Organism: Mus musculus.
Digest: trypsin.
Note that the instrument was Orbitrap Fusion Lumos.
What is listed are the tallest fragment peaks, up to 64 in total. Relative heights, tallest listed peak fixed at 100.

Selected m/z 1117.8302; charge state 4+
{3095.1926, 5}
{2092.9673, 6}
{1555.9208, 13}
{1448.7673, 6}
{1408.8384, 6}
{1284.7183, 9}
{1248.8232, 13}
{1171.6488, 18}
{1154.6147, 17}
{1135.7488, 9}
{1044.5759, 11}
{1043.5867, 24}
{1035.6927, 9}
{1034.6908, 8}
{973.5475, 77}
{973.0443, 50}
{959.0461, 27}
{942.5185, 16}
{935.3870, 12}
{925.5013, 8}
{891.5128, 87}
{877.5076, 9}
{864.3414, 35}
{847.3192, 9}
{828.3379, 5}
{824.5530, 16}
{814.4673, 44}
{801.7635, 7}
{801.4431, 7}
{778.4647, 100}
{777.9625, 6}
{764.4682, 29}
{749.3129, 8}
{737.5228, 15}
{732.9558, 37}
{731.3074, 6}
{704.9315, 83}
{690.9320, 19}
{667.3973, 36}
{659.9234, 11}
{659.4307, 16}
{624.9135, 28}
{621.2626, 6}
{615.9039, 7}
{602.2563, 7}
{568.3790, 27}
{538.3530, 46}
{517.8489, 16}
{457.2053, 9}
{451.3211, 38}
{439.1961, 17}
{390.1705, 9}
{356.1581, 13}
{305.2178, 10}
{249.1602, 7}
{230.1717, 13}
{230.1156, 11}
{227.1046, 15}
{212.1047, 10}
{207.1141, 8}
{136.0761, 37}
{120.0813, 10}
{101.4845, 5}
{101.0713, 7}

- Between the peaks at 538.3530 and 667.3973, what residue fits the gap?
  A residue mass of 129.0426, that of glutamate (E), matches the observed gap of 129.0443.

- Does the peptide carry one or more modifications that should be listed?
  Yes, record a TMTpro tag on the N-terminus, a TMTpro tag on K1, carbamidomethylation on C7 and a TMTpro tag on K31.

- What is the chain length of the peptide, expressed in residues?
  31 residues.

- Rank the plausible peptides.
  [TMTpro]-K[TMTpro]SPLTIC[Carbamidomethyl]FPEYPGSNTYEDAAAYIQTQFESK[TMTpro]
How sure: almost certain, 99%

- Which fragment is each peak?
  101.0713,immonium Q
120.0813,immonium F
136.0761,immonium Y
212.1047,int(QT-H2O)
227.1046,int(PE)
230.1156,int(QT)
305.2178,intact tag
356.1581,int(PGSN)
390.1705,int(PEY)
451.3211,y1
457.2053,int(PGSNT)
517.8489,b4(2+)
538.3530,y2
568.3790,b5(2+)
615.9039,b6-H2O(2+)
624.9135,b6(2+)
667.3973,y3
704.9315,b7(2+)
737.5228,b1
778.4647,b8(2+)
814.4673,y4
824.5530,b2
891.5128,b10(2+)
925.5013,y5-NH3
942.5185,y5
973.0443,b11(2+)
973.5475,b11(2+) iso1
1034.6908,b4
1035.6927,b4 iso1
1043.5867,y6
1135.7488,b5
1154.6147,y7-NH3
1248.8232,b6
1284.7183,y8
1408.8384,b7
1555.9208,b8

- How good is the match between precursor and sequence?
  Against the calculated m/z of 1117.8264, the error is +3.4 ppm.

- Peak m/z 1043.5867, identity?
  m/z 1043.5867: y6, the last 6 residues (TQFESK), charge 1+.